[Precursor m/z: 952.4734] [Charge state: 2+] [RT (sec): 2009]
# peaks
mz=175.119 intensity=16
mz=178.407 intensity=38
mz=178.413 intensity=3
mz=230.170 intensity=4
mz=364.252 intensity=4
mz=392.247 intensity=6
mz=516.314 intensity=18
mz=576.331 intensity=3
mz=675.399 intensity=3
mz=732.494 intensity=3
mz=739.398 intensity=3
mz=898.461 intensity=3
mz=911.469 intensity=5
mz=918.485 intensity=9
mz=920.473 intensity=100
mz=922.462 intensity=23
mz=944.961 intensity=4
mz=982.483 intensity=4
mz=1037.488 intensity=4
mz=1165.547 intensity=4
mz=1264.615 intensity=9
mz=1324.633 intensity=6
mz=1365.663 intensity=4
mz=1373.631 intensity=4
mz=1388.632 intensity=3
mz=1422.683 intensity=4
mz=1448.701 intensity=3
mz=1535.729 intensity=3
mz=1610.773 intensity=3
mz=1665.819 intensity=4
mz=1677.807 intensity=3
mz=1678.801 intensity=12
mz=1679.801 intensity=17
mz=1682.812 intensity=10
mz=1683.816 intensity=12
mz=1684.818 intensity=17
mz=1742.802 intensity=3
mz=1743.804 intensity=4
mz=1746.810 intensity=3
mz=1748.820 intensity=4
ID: (+304.21)-SM(+15.99)TVQDYQDLIDR [99%]
Formula: C74[13C]7H131N19[15N]2O29S
Monoisotopic mass: 1902.9318 Da
Precursor error: +0.2 ppm
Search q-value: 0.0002
Protein's organism: Homo sapiens
Cleavage: one end was not made by the enzyme
Interpreted peaks: 175.119 is y1, 364.252 is a1, 392.247 is b1, 516.314 is y4, 576.331 is b3-CH4SO, 675.399 is b4-CH4SO, 739.398 is b4, 918.485 is b6-CH4SO, 920.473 is precursor-CH4SO 2+, 922.462 is y7, 982.483 is b6, 1037.488 is y8, 1165.547 is y9, 1264.615 is y10, 1324.633 is b9-CH4SO, 1365.663 is y11, 1388.632 is b9, 1448.701 is y12-CH4SO, 1665.819 is b12-CH4SO

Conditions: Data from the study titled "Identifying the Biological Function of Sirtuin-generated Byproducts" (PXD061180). Sample species: Homo sapiens. Experimental condition: strain: HCT116; material: cell lysate; extract: soluble fraction after 48-58 °C heat gradient; multiplexed treatments: water control, O-acetyl-ADP-ribose, ADP-ribose, nicotinamide, NAD, AMP (1 mM each). The protease here was trypsin. Setup: Orbitrap Fusion Lumos, HCD.